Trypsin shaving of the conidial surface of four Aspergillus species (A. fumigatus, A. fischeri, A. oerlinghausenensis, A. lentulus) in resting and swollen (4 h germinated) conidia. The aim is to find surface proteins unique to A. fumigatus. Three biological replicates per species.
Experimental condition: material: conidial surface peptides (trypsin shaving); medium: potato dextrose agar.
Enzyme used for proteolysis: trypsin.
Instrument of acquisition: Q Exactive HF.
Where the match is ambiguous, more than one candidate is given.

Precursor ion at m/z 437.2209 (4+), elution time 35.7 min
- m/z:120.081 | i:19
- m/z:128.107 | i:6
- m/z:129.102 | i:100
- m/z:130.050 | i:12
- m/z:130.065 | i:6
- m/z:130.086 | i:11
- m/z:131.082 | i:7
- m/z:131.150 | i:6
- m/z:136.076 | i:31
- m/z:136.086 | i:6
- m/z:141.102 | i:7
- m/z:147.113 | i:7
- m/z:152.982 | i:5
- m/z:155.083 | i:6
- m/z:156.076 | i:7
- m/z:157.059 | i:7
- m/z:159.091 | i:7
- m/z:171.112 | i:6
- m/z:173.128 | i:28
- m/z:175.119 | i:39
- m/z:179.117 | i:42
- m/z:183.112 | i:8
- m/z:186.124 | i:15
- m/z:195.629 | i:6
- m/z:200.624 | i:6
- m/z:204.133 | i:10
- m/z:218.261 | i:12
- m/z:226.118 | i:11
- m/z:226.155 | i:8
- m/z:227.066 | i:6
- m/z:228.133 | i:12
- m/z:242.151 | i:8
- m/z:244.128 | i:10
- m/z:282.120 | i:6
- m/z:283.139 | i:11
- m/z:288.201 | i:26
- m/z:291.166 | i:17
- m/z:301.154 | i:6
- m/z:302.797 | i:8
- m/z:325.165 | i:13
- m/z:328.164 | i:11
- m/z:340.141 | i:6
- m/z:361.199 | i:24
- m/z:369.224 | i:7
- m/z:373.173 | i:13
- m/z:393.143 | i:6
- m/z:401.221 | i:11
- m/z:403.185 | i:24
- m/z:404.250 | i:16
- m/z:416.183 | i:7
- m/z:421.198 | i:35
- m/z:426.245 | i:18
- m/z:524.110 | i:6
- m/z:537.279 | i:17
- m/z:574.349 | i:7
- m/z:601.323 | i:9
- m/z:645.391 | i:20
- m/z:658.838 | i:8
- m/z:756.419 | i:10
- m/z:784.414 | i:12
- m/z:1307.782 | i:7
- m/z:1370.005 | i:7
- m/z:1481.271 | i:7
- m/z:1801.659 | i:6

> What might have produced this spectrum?
[Acetyl]-SDGKDKSANPMRELR
P(correct): 0.98

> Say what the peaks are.
175.12 -> y1, 288.20 -> y2, 401.22 -> y6 2+, 537.28 -> y9 2+, 601.32 -> y10 2+, 658.84 -> y11 2+, 130.05 -> b1, 784.41 -> y6-NH3, 227.07 -> b2-H2O

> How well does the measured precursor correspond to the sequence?
Calculation gives m/z 437.2204, hence an error of +1.1 ppm.

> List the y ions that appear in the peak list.
y1, y2, y6, y9, y10 and y11.

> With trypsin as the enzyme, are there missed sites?
3, namely after K4, K6 and R12.

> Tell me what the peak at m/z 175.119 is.
That peak, m/z 175.119, is y1: the last residue (R), charge 1+.